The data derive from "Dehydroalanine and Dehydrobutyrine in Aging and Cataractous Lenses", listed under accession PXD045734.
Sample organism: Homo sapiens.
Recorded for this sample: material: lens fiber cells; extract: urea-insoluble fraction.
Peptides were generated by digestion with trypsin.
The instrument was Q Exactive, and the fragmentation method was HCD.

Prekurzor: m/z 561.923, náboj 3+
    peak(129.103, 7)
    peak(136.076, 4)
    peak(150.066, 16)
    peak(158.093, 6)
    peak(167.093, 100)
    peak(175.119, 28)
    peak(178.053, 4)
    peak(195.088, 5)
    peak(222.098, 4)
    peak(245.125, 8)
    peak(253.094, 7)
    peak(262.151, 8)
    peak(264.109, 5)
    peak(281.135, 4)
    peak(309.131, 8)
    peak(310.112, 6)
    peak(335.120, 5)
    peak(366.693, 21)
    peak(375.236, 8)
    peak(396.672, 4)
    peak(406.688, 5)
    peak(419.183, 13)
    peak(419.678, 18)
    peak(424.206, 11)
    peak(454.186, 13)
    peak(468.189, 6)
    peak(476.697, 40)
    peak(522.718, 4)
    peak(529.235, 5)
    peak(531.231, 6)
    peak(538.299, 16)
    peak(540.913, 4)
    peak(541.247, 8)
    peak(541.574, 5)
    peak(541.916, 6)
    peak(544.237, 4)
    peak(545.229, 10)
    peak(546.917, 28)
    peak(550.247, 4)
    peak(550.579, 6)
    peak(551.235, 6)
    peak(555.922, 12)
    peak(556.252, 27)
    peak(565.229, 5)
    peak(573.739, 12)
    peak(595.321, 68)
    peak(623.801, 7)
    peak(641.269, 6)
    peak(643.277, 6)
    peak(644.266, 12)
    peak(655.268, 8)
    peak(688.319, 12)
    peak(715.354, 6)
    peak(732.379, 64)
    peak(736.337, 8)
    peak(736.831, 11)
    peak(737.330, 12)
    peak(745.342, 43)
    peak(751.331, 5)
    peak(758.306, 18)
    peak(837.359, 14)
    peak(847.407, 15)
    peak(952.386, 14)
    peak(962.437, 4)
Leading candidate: H[+57.0215]NERQDDHGYISR (uncertain); or [+57.0215]-HNERQDDHGYISR (uncertain)
The peaks do not settle the modification site.
Protein: Alpha-crystallin A chain (CRYAA, P02489) | Position in protein: 100-112 | Protein's organism: Homo sapiens | Neutral mass: 1682.747 Da
Assigned peaks, assuming the first: 175.119 -> y1 | 262.151 -> y2 | 375.236 -> y3 | 538.299 -> y4 | 595.321 -> y5 | 732.379 -> y6 | 366.693 -> y6++ | 847.407 -> y7 | 424.206 -> y7++ | 962.437 -> y8 | 623.801 -> y10++ | 688.319 -> y11++ | 745.342 -> y12++ | 309.131 -> b2 | 837.359 -> b6 | 419.183 -> b6++ | 952.386 -> b7 | 476.697 -> b7++ | 545.229 -> b8++ | 573.739 -> b9++ | 655.268 -> b10++ | 158.093 -> y1-NH3 | 245.125 -> y2-NH3 | 715.354 -> y6-NH3 | 736.337 -> y12-H2O++ | 736.831 -> y12-NH3++ | 468.189 -> b7-NH3++ | 565.229 -> b9-NH3++ | 167.093 -> a1 | 281.135 -> a2 | 555.922 -> precursor-H2O+++ | 556.252 -> precursor-NH3+++ | 195.088 -> int(HG) | 253.094 -> int(DH) | 310.112 -> int(DHG) | 529.235 -> int(ERQD) | 136.076 -> imm(Y) | 737.330 -> y12-NH3++ isotope